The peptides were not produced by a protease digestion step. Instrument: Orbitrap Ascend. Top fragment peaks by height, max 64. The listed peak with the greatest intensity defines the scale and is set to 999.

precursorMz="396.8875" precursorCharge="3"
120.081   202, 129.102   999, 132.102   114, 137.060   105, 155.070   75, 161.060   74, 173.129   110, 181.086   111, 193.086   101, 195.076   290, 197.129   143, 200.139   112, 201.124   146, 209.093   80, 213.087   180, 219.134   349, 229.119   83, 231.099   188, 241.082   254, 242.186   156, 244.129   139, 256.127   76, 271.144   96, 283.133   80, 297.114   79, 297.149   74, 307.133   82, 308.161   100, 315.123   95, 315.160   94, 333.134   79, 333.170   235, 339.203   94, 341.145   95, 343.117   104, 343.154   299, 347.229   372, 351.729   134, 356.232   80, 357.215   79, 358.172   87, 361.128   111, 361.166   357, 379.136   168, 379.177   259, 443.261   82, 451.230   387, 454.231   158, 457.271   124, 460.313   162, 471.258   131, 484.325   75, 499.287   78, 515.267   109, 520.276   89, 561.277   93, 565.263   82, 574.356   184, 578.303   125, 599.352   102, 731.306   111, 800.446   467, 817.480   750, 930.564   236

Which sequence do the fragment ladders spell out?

For precursor m/z 396.8875 and charge 3+: neutral mass 1187.641 Da.

The y ions, taken from the C-terminus, build up from water plus a proton (19.018):
y1 132.102: +113.084 = L/I
y2 219.134: +87.032 = S
y3 347.229: +128.095 = K
y4 460.313: +113.084 = L/I
y5 574.356: +114.043 = N
y7 817.480: +243.124 = a gap (could be D + K, or R + S, in either order)
y8 930.564: +113.084 = L/I
End of the y ladder to MH+: 258.08 = tentatively E + E

Combined: [258.08]L[243.124]NLKSL. These steps give only the mass of each gap. L = Leu or Ile.

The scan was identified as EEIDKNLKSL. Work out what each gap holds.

Gap 258.08 -> EE (258.085)
Gap 243.124 -> DK (243.122)
The whole peptide comes to 1187.640 Da, against 1187.641 measured.

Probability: 0.99
Labelled peaks:
132.102: y1
219.134: y2
347.229: y3
460.313: y4
574.356: y5
351.729: y6 2+
817.480: y7
930.564: y8
201.124: y2-H2O
800.446: y7-NH3
457.271: y8-NH3 2+
241.082: b2-H2O
520.276: b9-H2O 2+
231.099: a2
356.232: KNL internal
357.215: IDK internal
358.172: DKN internal
443.261: NLKS internal
471.258: IDKN internal
484.325: KNLK internal